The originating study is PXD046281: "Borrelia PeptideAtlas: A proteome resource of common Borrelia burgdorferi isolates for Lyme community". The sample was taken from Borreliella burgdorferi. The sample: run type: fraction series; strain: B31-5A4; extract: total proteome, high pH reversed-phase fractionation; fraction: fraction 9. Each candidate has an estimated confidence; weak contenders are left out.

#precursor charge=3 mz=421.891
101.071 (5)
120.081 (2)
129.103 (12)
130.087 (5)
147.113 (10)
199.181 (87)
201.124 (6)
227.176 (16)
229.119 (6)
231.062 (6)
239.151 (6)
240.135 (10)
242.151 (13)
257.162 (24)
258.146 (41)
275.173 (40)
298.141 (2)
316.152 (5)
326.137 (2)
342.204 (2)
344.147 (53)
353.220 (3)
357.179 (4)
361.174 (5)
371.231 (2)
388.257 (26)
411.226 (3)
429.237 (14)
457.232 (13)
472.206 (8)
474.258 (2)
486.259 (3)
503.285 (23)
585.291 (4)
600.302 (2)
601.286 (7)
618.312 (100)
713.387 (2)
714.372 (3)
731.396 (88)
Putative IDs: unknown
Observed mass: 1262.651 Da